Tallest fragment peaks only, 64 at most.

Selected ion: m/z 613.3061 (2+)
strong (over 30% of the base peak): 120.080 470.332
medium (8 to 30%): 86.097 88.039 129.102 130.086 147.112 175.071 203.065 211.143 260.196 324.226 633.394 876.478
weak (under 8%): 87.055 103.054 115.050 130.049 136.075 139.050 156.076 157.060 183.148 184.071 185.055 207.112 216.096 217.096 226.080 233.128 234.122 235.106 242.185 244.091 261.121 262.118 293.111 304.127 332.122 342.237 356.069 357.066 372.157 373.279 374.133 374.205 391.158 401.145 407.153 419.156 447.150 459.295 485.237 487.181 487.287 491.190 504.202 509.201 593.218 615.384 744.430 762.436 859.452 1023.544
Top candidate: DSFNEYPILK - 0.99
Mods: none | Monoisotopic mass: 1224.6027 Da | Protein's organism: Nitrospira moscoviensis | Observed mass: 1224.598 Da
Identified fragments: 86.097 imm. L/I | 87.055 imm. N | 88.039 a1 | 120.080 imm. F | 129.102 y1-H2O | 130.086 y1-NH3 | 136.075 imm. Y | 147.112 y1 | 175.071 a2 | 183.148 internal PI-CO | 185.055 b2-H2O | 203.065 b2 | 207.112 internal SF-CO | 211.143 internal PI | 216.096 internal NE-CO | 217.096 internal SF-H2O | 226.080 internal NE-H2O | 233.128 internal YP-CO | 234.122 internal FN-CO | 235.106 internal SF | 242.185 y2-H2O | 244.091 internal NE | 260.196 y2 | 261.121 internal YP | 262.118 internal FN | 293.111 internal EY | 324.226 internal PIL | 332.122 b3-H2O | 373.279 y3 | 374.205 internal YPI | 391.158 internal FNE | 407.153 internal NEY | 447.150 b4-NH3 | 470.332 y4 | 487.287 internal YPIL | 593.218 b5 | 633.394 y5 | 744.430 y6-H2O | 762.436 y6 | 859.452 y7-NH3 | 876.478 y7 | 1023.544 y8

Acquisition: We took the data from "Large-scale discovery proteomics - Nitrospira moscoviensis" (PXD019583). Source species: Nitrospira moscoviensis. Digestion: trypsin. The mass spectrometer was Q Exactive.